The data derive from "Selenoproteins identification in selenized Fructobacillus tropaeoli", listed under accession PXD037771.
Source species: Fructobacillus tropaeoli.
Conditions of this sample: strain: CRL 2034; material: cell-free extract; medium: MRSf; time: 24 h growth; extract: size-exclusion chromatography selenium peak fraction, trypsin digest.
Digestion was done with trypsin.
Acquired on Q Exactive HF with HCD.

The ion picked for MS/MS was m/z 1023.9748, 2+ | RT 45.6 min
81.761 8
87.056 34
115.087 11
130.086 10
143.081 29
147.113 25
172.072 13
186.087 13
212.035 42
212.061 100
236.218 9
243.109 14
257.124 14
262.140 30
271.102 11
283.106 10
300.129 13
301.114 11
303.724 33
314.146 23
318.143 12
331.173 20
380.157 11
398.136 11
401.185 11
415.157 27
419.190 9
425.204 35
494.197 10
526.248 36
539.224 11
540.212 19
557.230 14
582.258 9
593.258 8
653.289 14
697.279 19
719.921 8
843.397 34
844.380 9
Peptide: AANGQDLSNYVAPGYTYDK
Match confidence: almost certain, 99%
Other contenders: none in contention
PTMs: none
Error: +1.0 ppm
Cleavages seen: 9 of 18
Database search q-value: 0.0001
Precursor neutral mass: 2045.935 Da
Order not shown by the fragments: Q5-D6, L7-A12, P13-Y15
Marked peaks: 87.056 = imm N | 115.087 = a2 | 130.086 = y1-NH3 | 143.081 = b2 | 147.113 = y1 | 243.109 = int. ANG | 257.124 = b3 | 262.140 = y2 | 300.129 = int. NGQ | 301.114 = int. GQD | 314.146 = b4 | 318.143 = int. PGY | 415.157 = int. NGQD | 419.190 = int. PGYT | 425.204 = y3 | 526.248 = y4 | 539.224 = b6-H2O | 540.212 = b6-NH3 | 557.230 = b6 | 582.258 = int. PGYTY | 653.289 = b7-NH3 | 697.279 = int. PGYTYD | 843.397 = y7